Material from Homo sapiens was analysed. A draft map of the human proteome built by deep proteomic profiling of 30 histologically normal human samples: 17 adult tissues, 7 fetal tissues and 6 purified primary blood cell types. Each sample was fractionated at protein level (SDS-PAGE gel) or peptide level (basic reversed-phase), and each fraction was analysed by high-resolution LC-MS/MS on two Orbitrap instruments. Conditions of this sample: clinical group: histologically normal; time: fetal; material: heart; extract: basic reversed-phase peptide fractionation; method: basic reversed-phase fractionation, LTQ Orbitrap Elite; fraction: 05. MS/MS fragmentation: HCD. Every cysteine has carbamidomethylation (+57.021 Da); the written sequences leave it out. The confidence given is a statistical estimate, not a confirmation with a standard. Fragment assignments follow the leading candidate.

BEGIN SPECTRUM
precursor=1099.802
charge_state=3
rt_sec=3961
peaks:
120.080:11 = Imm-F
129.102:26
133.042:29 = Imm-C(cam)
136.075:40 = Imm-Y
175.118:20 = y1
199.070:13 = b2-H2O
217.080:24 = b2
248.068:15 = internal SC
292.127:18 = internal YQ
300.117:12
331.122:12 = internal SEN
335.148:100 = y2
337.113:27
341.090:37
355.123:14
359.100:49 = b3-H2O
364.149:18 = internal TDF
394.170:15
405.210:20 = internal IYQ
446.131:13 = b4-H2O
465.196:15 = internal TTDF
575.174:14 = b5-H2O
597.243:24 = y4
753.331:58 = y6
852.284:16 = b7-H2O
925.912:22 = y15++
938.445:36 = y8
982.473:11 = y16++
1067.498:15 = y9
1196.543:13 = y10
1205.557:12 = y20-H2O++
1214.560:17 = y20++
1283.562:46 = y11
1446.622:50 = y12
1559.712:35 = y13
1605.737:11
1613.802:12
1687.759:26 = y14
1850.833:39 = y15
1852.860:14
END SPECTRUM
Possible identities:
1) ESCSENYTTDFIYQLYSEEGKGVFDCR (99%)
Chemical formula: C142H205N35O52S2 | Explained intensity: 83% | Backbone bonds with an ion: 15 of 26 | Taxon: Homo sapiens | Residues the ladder does not order: E1-S2, C3-Y7, T8-F11, G20-K21, G22-V23, F24-D25